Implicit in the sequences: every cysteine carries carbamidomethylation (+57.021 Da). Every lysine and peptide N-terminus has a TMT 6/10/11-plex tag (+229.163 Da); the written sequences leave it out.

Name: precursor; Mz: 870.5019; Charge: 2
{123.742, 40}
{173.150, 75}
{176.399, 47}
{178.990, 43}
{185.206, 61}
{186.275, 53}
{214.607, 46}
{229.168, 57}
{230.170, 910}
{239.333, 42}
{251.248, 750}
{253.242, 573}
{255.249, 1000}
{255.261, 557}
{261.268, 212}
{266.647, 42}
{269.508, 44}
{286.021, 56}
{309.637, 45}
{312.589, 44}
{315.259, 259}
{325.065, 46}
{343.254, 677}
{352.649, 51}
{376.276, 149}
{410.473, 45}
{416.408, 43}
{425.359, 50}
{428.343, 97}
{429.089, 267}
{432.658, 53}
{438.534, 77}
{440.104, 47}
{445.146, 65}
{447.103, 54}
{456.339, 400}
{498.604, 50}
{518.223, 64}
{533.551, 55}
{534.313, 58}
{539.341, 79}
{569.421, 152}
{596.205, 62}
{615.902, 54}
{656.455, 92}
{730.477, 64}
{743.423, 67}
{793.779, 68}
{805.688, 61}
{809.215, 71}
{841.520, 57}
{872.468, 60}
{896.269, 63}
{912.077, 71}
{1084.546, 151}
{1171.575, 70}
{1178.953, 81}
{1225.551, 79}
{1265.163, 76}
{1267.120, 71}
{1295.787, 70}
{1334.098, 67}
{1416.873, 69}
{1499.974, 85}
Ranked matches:
#1 LIISPDEGFYK: almost certain, 99%
Elemental formula: C77[13C]8H132N14[15N]2O22 | Calculated monoisotopic mass: 1738.9911 Da | Error: -1.1 ppm | Share of listed intensity explained: 35% | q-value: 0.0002 | From protein: NEDD8-conjugating enzyme UBC12 (A0A3Q2CWW1) | Position in protein: 64-74 | Species: Cyprinodon variegatus | Order taken from the database: P5-D6, G8-F9
Fragment ions: 376.28 -> y1 | 539.34 -> y2 | 743.42 -> y4 | 872.47 -> y5 | 1084.55 -> y7 | 1171.58 -> y8 | 343.25 -> b1 | 456.34 -> b2 | 569.42 -> b3 | 656.46 -> b4 | 315.26 -> a1 | 428.34 -> a2 | 230.17 -> tag ion

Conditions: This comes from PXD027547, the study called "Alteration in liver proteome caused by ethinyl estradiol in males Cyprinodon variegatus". The sample material stems from Cyprinodon variegatus. Sample conditions: run type: fraction series; material: liver; sex: male; TMT mix: 5 ethinyl estradiol 100 ng/L pools and 5 solvent control (DMSO) pools; time: 7 days exposure. Proteins were subjected to digestion with trypsin. MS instrument: LTQ Orbitrap Elite.